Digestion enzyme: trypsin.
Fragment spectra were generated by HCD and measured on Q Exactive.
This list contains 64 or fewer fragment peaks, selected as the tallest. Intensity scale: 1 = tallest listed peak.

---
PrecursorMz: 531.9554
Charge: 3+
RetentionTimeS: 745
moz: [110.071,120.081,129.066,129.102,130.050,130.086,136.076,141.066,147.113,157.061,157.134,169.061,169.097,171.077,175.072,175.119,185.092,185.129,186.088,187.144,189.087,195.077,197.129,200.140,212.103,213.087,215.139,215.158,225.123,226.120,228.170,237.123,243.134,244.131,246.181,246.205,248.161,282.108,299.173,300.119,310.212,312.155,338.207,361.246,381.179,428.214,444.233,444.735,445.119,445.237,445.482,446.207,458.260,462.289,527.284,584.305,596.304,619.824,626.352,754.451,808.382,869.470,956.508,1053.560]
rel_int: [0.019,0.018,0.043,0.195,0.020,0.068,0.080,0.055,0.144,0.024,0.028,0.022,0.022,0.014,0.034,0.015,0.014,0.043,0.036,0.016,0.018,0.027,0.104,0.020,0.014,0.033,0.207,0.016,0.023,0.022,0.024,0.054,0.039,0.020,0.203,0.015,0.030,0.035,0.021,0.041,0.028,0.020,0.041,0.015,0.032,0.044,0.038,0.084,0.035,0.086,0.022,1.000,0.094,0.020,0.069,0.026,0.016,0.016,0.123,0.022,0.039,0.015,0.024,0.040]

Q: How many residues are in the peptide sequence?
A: It contains 15 residues.

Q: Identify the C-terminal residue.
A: K (lysine).

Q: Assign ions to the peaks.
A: [(147.113, "y1"), (246.181, "y2"), (458.260, "y4"), (626.352, "y6"), (754.451, "y7"), (869.470, "y8"), (956.508, "y9"), (1053.560, "y10"), (527.284, "y10^2+"), (584.305, "y11^2+"), (619.824, "y12^2+"), (243.134, "b2"), (129.102, "y1-18"), (130.086, "y1-17"), (228.170, "y2-18"), (225.123, "b2-18"), (338.207, "b3-18"), (215.139, "a2"), (282.108, "internal PSD-18"), (299.173, "internal IAN"), (300.119, "internal PSD"), (312.155, "internal PDV"), (381.179, "internal PAPD"), (428.214, "internal PSDK"), (596.304, "internal PSDKPA")]

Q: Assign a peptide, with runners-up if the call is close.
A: ELIANPSDKPAPDVK
Probability correct: 99%

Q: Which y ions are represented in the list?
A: y1, y2, y4, y6, y7, y8, y9, y10, y11 and y12.

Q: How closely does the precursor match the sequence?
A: Theoretical m/z 531.9543; mass error +2.1 ppm.

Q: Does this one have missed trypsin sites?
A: There are none.

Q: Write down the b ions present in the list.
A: b2.